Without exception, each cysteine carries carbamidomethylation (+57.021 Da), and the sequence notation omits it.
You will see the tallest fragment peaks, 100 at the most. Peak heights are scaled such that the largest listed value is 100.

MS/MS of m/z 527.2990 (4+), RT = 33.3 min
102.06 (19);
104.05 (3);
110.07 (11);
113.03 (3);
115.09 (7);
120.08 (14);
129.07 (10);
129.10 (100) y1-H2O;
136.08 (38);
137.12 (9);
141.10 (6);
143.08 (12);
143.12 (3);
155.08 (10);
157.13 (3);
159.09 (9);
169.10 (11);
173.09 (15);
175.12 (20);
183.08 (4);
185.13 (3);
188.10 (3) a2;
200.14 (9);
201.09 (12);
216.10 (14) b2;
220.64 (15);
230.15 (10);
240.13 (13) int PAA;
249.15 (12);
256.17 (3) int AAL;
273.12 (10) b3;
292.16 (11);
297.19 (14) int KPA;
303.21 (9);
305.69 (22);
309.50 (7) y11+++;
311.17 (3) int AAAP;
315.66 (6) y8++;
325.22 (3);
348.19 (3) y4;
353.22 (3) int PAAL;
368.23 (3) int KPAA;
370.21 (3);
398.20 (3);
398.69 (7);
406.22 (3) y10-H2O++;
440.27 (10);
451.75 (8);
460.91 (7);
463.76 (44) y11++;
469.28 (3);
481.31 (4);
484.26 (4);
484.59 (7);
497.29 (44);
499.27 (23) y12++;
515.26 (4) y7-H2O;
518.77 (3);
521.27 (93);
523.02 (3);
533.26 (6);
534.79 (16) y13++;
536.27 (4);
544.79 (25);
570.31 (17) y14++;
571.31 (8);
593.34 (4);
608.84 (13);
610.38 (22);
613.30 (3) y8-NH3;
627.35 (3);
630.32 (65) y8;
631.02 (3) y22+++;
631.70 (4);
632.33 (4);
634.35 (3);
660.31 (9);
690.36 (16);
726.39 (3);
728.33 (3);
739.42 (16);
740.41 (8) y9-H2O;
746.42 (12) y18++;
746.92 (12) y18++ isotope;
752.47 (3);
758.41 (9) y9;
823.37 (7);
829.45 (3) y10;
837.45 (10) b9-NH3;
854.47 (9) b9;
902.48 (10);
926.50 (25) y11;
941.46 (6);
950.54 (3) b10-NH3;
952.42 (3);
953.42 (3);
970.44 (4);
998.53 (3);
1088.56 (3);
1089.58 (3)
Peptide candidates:
1. TNGLTKPAALAAAPAKPGGAGGSK (confidence 99%)
PTMs: none; Chemical formula: C91H156N28O29; Calculated mass: 2105.1593 Da; Mass error: +3.6 ppm; Share of listed intensity explained: 39%; Backbone bonds with an ion: 12 of 23; From protein: Cullin-4A (CUL4A, Q13619); Location: 18-41; Taxon: Homo sapiens; Observed mass: 2105.167 Da; Residues the ladder does not order: T1-N2, L4-K6, P7-A9, P17-A20, G21-K24
Probably mixed in: EAYKWYELGHKR (3+), giving y1 175.12, b2 201.09, y2 303.21, y3 440.27, y4 497.29, y5 610.38, y6 739.42, y7 902.48, y8 1088.56

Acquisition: The biological material was derived from Homo sapiens. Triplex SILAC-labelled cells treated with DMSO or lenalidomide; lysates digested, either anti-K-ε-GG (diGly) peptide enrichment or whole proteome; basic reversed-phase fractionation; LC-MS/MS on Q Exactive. Experimental condition: extract: whole proteome; method: triplex SILAC (light/medium/heavy), basic reversed-phase fractionation, Q Exactive; silac mix: light DMSO, medium lenalidomide 1 uM, heavy lenalidomide 10 uM; fraction: 09. Protease for the digest: trypsin. Fragment ions were generated by HCD.